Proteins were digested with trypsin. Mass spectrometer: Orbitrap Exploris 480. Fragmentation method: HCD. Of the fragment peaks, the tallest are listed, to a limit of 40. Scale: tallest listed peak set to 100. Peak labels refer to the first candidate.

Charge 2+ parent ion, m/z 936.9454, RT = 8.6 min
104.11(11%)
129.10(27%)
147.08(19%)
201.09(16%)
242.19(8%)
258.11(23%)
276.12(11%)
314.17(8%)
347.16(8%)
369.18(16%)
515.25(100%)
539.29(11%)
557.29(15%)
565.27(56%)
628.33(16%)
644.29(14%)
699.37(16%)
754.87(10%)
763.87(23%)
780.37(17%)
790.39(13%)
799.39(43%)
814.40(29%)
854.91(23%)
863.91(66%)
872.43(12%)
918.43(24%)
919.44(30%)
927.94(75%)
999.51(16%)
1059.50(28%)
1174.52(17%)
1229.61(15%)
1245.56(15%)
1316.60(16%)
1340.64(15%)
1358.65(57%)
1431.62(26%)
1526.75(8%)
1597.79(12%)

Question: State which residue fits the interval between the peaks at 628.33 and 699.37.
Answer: The difference is 71.04, which corresponds to alanine (A), residue mass 71.04.

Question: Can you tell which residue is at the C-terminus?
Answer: Glutamine (Q)

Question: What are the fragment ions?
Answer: {"y1 +Q": 147.08, "y2 +E": 276.12, "y3 +A": 347.16, "y5 +PA": 515.25, "y6 +E": 644.29, "y10": 1059.50, "y11 +D": 1174.52, "y12 +A": 1245.56, "y13 +A": 1316.60, "y14 +D": 1431.62, "y15(2+) +K": 780.37, "y17(2+) +AL": 872.43, "b2 +EA": 201.09, "b3 +L": 314.17, "b5 +KD": 557.29, "b6 +A": 628.33, "b7 +A": 699.37, "b8 +D": 814.40, "b12": 1229.61, "b13 +E": 1358.65, "b15 +PA": 1526.75, "b15(2+)": 763.87, "b16 +A": 1597.79, "b16(2+)": 799.39, "b17(2+) +E": 863.91, "y2-H2O": 258.11, "b5-H2O": 539.29, "b13-H2O": 1340.64, "b15-H2O(2+)": 754.87, "b16-H2O(2+)": 790.39, "b17-H2O(2+)": 854.91, "p-H2O(2+)": 927.94, "internal LK": 242.19, "internal EPAA": 369.18}

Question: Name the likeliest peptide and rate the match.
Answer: EALKDAADSKAEEPAAEQ [0.99]

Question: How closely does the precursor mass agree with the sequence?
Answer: The m/z calculates to 936.9447, so the error is +0.7 ppm.

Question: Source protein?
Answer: Resolvase, N terminal domain (SAMN02745218_00715, A0A1M4VQS4, Desulfofundulus australicus), residues 43 to 60.

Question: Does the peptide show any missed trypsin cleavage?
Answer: The peptide has 2, after K4 and K10.